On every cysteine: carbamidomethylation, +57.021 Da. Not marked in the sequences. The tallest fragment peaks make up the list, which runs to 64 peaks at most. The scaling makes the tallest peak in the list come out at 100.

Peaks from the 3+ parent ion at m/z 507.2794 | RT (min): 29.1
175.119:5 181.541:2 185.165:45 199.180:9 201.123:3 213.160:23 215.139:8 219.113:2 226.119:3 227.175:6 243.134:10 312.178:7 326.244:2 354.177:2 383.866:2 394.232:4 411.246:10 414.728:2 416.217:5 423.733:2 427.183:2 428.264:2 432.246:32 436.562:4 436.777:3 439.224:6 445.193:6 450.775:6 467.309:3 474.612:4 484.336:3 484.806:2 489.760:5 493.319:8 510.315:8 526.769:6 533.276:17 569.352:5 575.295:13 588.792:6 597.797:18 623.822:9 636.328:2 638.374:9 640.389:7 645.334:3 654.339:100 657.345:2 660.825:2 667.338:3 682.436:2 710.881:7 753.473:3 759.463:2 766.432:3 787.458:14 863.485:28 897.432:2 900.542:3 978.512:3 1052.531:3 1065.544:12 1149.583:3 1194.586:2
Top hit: VILESDPQQVVHR
Probability correct: 0.99
PTMs: none | Elemental formula: C66H110N20O21 | Mass error: +0.6 ppm | Matched intensity: 75% | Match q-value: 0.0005 | Protein: Coatomer subunit zeta-1 (COPZ1, P61923) | Species: Homo sapiens | Measured neutral mass: 1518.816 Da | Termini: one end was not made by the enzyme | Residues whose order the peaks leave open: none
Ions assigned:
175.119 y1
185.165 a2
199.180 int. IL-28
213.160 b2
215.139 int. LE-28
226.119 int. PQ
227.175 int. IL
243.134 int. LE
312.178 y2
326.244 b3
354.177 int. PQQ
411.246 y3
423.733 y7-17^2+
432.246 y7^2+
436.562 y11^3+
445.193 int. LESD
489.760 y8^2+
510.315 y4
533.276 y9^2+
588.792 y10-18^2+
597.797 y10^2+
638.374 y5
645.334 y11-18^2+
654.339 y11^2+
657.345 b6
710.881 y12^2+
766.432 y6
863.485 y7
978.512 y8
1065.544 y9
1194.586 y10

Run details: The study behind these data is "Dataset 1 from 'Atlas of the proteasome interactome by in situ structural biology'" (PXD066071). Taxonomy: Homo sapiens. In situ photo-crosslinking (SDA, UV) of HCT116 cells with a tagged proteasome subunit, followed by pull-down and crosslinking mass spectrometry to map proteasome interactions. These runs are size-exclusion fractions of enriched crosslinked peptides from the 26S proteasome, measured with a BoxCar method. Cells crosslinked with SDA and UV, streptavidin pull-down, TEV elution, digestion; peptides fractionated by size exclusion (Superdex 30) then SCX; Orbitrap Eclipse, BoxCar acquisition, optional FAIMS. Experimental condition: treatment: in situ SDA crosslinking with UV; fraction: SEC fraction 10. Proteolytic enzyme: trypsin. Mass spectrometer: Orbitrap Eclipse.